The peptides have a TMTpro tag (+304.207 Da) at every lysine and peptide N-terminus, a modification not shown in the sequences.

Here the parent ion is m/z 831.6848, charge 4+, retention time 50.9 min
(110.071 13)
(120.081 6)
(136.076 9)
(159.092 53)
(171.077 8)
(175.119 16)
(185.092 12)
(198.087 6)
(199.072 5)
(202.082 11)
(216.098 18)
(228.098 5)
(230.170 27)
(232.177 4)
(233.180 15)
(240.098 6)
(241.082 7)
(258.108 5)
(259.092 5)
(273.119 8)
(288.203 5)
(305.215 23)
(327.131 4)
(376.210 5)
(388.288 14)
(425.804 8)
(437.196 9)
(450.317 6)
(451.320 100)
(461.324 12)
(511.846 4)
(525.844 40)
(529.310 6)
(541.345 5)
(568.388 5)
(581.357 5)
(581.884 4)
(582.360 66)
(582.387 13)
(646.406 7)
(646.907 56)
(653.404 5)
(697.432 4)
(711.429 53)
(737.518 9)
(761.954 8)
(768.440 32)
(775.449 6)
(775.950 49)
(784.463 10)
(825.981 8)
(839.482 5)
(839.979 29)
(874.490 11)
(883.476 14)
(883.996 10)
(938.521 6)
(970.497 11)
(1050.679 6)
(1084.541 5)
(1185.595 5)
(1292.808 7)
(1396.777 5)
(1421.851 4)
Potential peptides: {"KIAELEEEQSQGSTTNSDWMK": "confident, 99%"}
Modified residues: only the fixed ones | Share of listed intensity explained: 71% | Backbone bonds with an ion: 15 of 20 | Taxon: Homo sapiens | Measured neutral mass: 3322.710 Da
Assignments: 451.320 [y1], 582.360 [y2], 768.440 [y3], 970.497 [y5], 1084.541 [y6], 1185.595 [y7], 737.518 [b1], 425.804 [b2(2+)], 461.324 [b3(2+)], 1050.679 [b4], 525.844 [b4(2+)], 582.387 [b5(2+)], 1292.808 [b6], 646.907 [b6(2+)], 1421.851 [b7], 711.429 [b7(2+)], 775.950 [b8(2+)], 839.979 [b9(2+)], 376.210 [y3-17(2+)], 874.490 [b10-18(2+)], 938.521 [b11-18(2+)], 198.087 [internal QS-18], 202.082 [internal NS], 216.098 [internal QS], 240.098 [internal EQ-18], 241.082 [internal EE-18], 258.108 [internal EQ], 259.092 [internal EE], 273.119 [internal SQG], 159.092 [Imm-W], 305.215 [whole tag]

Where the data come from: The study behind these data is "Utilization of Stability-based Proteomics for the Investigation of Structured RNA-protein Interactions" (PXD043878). The sample was prepared from Homo sapiens. The sample: strain: LNCaP; material: nuclear lysate. Digestion: trypsin. Fragmentation by HCD; spectra measured on Orbitrap Exploris 480.